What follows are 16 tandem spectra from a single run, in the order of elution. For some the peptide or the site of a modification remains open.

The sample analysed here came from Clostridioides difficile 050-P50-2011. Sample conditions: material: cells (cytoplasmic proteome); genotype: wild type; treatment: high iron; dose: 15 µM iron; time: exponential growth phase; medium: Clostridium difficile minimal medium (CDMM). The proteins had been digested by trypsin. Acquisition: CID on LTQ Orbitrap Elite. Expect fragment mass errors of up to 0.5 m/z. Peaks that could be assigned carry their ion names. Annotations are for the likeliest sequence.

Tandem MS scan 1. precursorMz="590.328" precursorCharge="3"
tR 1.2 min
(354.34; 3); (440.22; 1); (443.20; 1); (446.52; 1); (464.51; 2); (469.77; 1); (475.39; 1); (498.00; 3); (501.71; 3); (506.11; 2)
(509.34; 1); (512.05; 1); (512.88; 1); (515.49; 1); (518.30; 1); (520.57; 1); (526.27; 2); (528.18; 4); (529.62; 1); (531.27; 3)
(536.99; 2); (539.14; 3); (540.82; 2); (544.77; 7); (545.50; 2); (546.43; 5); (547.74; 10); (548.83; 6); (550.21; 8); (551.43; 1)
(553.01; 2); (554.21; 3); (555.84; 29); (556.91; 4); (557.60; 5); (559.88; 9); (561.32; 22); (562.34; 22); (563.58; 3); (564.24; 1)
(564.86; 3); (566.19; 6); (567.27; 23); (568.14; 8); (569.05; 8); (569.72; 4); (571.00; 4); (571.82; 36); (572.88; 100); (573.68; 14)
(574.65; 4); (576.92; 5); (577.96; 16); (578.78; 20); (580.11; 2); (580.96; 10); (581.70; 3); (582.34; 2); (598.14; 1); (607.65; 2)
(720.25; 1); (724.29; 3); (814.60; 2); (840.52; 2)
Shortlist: unassigned

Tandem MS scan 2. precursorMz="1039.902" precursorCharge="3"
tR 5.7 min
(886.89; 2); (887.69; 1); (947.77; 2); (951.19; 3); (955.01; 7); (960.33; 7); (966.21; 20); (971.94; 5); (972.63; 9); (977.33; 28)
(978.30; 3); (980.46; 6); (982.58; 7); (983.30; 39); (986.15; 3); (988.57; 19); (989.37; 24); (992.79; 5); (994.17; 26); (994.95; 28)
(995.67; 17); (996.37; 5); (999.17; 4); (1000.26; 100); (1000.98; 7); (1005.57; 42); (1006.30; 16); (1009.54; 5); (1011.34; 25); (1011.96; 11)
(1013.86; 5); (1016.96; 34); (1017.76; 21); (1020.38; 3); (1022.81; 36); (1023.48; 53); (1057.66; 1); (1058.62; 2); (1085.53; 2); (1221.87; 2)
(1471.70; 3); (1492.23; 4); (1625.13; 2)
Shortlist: no reliable match

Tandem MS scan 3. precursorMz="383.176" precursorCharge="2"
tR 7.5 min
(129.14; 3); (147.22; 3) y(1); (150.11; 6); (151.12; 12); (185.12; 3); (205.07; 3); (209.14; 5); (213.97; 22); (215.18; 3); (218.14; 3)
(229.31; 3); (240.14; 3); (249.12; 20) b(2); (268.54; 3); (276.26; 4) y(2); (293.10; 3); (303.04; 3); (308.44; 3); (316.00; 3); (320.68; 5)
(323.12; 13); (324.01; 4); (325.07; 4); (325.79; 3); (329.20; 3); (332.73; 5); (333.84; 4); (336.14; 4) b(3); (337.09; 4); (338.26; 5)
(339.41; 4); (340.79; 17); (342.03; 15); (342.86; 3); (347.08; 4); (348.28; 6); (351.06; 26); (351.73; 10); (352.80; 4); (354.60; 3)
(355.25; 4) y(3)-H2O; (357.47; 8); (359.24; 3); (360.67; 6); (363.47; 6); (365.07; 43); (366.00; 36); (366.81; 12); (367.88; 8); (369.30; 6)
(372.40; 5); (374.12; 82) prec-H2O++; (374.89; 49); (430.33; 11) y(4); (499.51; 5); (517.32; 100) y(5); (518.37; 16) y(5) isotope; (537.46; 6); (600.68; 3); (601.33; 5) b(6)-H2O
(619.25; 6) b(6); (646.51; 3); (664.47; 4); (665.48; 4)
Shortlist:
- TM[Oxidation]SGPEK (0.65)

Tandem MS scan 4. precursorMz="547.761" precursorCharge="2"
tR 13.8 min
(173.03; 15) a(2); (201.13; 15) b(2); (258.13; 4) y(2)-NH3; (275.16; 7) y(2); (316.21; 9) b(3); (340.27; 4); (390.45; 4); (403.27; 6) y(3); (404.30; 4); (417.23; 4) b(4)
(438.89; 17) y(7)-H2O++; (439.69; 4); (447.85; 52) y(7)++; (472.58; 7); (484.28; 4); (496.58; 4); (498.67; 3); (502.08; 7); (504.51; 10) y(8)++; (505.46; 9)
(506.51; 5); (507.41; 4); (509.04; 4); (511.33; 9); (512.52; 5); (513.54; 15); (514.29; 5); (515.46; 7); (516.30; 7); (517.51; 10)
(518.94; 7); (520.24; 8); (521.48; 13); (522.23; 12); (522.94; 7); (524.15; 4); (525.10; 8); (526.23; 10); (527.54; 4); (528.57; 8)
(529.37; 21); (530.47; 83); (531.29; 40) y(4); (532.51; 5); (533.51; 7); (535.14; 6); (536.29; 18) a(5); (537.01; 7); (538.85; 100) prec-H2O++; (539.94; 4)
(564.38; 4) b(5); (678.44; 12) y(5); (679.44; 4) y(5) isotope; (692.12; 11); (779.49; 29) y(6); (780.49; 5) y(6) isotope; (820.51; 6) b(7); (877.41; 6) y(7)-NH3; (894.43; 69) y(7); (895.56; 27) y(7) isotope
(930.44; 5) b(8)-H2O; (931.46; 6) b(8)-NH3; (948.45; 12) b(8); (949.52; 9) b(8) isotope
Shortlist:
- SLDTM[Oxidation]QQQK (0.99)

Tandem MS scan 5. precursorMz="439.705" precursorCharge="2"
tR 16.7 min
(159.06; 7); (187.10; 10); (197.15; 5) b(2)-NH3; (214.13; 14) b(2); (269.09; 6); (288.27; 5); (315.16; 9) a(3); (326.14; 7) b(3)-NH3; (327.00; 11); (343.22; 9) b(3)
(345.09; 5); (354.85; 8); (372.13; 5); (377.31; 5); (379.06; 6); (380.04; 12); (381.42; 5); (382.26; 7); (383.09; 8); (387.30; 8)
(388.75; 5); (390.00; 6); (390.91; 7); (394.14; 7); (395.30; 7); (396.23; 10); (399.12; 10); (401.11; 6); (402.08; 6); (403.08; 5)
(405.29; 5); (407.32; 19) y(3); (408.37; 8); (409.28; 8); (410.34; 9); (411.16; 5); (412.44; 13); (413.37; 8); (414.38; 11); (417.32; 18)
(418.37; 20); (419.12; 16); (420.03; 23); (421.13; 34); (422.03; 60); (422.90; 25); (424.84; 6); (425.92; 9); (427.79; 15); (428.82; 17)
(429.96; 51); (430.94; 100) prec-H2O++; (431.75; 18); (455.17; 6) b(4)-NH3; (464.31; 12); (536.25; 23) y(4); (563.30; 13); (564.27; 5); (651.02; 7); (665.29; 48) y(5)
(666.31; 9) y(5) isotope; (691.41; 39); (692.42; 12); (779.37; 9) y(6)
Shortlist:
- VNEETMR (0.90)

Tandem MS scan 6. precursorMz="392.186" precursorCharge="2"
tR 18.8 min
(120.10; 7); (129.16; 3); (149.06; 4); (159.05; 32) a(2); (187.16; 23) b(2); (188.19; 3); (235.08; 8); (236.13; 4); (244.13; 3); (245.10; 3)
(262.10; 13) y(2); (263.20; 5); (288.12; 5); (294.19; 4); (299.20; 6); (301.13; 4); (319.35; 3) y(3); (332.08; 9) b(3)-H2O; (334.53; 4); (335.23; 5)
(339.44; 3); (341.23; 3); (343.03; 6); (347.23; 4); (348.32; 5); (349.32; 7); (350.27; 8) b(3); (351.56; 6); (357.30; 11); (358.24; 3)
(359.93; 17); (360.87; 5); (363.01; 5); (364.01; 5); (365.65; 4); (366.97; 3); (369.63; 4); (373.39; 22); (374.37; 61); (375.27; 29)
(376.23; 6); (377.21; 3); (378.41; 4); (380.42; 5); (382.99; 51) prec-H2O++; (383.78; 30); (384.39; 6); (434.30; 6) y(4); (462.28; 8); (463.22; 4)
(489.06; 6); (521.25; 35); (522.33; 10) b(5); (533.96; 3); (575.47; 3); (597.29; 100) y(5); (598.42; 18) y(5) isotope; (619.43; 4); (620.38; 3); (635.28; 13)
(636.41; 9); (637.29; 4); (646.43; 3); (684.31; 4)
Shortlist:
- SVYDGSR (0.75)

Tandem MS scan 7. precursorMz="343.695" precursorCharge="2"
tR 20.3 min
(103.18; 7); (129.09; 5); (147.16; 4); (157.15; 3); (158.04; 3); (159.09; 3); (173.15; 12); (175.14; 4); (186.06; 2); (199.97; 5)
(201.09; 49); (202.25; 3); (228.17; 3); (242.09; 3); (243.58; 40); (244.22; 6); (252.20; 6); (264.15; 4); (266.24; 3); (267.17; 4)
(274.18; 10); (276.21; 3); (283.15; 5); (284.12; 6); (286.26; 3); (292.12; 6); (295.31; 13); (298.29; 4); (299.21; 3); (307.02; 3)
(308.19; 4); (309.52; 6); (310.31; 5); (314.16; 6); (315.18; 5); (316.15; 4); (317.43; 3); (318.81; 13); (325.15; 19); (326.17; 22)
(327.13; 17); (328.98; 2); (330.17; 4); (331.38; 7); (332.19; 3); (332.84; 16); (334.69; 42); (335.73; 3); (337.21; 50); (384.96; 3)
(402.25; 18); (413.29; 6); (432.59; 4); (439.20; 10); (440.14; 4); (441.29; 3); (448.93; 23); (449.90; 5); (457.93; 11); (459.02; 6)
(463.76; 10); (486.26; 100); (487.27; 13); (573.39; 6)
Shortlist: no reliable match

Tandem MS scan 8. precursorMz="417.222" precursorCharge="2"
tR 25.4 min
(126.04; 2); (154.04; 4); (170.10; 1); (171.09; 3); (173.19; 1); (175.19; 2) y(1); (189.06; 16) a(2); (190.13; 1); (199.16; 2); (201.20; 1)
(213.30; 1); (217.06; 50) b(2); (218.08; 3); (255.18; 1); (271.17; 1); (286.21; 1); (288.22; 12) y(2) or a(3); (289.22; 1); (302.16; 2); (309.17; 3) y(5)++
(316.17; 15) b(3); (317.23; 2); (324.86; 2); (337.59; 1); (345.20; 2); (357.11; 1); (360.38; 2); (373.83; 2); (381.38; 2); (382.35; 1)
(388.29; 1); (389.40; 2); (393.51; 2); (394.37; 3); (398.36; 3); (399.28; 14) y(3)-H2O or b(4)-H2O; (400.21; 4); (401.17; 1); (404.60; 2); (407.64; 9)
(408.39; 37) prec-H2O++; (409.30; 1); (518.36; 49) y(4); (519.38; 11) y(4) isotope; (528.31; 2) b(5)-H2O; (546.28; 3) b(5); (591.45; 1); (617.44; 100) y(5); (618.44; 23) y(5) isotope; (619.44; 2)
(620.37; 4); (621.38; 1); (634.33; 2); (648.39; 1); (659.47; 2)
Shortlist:
- SEVTELR (0.75)

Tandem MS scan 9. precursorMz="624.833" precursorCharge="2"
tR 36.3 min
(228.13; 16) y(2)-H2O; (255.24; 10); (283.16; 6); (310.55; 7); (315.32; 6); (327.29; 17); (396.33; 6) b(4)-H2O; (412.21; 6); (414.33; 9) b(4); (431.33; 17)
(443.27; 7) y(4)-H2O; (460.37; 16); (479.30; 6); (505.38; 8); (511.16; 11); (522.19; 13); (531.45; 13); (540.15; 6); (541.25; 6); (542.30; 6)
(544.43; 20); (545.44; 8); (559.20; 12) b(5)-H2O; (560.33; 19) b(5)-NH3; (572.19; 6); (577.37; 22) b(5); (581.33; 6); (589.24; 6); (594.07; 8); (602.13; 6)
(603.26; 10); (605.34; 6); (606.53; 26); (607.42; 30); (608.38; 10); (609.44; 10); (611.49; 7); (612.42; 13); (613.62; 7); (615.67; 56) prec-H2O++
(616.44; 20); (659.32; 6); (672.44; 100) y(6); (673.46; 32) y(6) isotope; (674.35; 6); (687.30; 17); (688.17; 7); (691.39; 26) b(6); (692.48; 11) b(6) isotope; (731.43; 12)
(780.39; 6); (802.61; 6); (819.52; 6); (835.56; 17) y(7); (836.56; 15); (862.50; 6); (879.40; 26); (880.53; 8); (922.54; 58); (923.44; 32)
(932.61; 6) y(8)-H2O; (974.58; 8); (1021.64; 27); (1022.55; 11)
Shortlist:
- ANIDYNPSKVK (0.55)

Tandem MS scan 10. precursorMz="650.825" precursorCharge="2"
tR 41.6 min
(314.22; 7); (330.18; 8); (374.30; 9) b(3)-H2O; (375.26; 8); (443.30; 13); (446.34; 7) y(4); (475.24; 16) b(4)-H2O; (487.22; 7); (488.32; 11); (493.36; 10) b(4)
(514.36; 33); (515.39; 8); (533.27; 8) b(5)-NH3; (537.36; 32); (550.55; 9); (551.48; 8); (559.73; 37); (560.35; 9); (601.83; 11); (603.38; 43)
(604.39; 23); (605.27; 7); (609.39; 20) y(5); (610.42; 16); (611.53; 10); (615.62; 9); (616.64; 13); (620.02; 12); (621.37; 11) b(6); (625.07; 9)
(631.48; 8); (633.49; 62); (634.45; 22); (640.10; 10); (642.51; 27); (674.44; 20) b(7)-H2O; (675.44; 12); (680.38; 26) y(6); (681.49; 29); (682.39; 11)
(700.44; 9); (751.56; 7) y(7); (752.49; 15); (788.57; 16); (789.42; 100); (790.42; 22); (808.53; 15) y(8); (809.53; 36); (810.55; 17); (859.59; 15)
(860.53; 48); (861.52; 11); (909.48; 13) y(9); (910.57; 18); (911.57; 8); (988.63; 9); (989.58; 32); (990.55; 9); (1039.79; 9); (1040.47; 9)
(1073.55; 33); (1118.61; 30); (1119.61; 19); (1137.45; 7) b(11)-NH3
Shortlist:
- EVYTGAAYEGIK (0.95)

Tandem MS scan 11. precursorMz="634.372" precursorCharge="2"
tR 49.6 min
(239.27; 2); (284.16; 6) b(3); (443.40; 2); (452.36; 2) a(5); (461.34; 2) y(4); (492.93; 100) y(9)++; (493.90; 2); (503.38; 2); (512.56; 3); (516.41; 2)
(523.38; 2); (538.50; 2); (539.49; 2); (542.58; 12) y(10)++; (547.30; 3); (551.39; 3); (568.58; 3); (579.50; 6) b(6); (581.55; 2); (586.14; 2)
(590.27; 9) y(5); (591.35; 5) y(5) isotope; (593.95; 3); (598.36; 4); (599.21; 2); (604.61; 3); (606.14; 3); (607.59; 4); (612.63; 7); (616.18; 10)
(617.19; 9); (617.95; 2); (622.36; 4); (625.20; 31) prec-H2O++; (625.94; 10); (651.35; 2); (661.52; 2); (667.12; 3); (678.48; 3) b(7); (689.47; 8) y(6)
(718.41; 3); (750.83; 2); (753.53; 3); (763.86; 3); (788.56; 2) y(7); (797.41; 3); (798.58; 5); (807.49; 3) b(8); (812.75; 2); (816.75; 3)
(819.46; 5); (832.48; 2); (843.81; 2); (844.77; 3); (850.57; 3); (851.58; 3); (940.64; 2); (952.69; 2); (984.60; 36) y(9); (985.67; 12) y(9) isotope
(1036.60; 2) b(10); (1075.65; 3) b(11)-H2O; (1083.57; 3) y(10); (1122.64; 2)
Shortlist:
- ALVPVVVEQTGR (0.99)

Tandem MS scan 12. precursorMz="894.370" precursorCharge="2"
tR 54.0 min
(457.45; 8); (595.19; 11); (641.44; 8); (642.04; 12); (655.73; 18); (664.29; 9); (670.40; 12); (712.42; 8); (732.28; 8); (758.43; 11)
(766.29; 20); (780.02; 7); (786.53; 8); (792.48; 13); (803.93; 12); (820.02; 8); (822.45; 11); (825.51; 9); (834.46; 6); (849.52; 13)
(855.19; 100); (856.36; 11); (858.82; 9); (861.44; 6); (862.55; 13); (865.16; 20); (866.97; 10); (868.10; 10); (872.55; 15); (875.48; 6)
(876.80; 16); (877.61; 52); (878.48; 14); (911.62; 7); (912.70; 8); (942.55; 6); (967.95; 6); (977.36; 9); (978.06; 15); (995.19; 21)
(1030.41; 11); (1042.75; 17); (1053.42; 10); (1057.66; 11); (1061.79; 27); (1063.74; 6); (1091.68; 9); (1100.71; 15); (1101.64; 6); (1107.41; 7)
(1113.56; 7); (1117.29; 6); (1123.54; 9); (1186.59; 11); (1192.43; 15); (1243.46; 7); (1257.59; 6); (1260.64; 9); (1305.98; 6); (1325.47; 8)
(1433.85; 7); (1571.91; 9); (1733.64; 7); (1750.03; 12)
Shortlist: no reliable match

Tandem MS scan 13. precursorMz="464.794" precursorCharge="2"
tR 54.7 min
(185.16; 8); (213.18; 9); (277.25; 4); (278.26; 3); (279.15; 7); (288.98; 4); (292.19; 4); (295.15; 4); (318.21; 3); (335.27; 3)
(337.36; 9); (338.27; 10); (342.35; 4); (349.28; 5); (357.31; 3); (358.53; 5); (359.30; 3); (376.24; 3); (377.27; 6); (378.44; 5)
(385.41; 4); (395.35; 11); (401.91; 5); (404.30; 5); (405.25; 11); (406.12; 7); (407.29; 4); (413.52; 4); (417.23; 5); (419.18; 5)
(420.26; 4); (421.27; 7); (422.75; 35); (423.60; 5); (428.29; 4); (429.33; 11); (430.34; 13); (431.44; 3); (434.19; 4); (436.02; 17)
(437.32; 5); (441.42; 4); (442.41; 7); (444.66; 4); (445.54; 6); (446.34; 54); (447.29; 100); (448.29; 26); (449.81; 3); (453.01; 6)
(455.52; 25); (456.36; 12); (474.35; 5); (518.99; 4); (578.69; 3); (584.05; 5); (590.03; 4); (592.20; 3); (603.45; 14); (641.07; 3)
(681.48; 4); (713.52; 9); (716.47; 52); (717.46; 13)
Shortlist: no confident match

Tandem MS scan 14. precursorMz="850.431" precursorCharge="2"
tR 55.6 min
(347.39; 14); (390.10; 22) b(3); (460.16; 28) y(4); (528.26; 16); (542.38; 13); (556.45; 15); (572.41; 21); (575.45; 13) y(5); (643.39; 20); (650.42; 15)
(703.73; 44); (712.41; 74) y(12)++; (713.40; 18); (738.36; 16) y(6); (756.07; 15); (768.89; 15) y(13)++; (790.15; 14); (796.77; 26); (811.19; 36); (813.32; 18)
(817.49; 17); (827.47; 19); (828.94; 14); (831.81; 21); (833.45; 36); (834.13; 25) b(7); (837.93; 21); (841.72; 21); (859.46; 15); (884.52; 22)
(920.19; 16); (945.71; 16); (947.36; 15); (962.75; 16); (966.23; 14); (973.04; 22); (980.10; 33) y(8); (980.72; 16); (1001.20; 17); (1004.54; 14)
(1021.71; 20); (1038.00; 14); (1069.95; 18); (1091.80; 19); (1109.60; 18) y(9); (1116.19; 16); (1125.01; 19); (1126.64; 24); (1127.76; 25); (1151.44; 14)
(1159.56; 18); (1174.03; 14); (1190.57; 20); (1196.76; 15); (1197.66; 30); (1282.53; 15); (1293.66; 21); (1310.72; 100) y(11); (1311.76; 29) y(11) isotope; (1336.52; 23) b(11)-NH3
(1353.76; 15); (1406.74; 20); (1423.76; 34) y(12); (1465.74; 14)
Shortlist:
- YIINSENQYDIISK (0.99)

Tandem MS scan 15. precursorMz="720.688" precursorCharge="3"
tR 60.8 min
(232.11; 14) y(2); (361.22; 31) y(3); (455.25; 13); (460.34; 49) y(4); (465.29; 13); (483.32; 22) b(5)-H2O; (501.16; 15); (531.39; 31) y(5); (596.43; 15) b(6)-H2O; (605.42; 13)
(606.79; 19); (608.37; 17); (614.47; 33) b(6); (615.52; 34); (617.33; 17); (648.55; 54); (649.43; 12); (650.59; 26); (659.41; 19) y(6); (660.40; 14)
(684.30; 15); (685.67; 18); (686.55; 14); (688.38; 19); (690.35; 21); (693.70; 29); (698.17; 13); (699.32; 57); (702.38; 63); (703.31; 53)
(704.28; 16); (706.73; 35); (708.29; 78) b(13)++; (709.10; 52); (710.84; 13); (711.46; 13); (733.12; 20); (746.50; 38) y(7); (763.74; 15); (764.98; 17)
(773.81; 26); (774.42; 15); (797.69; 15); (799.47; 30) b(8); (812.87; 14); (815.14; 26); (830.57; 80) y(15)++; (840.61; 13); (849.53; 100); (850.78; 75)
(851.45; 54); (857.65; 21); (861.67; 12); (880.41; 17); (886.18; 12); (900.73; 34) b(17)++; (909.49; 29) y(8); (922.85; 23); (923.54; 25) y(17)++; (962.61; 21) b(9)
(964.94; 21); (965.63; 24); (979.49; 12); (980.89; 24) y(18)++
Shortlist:
- TVNSVIGQYSTTYSQAVEGR (0.99)

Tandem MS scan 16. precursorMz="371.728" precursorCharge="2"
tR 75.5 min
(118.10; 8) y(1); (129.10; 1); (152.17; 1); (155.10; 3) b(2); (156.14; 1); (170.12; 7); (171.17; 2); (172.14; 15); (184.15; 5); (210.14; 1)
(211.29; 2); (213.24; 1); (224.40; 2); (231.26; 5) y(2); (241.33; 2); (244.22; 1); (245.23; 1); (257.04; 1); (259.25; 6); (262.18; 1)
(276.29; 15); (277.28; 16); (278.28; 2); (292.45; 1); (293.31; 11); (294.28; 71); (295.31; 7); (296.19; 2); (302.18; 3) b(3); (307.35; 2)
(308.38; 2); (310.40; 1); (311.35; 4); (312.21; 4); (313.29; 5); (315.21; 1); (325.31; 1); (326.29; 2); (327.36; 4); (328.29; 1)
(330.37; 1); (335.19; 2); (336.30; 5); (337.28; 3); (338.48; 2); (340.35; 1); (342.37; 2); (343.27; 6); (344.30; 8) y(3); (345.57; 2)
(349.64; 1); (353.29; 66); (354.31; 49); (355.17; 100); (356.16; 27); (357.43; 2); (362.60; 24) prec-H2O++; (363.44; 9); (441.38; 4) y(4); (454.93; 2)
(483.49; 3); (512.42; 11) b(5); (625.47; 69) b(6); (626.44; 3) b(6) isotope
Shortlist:
- GPFPIIV (0.60)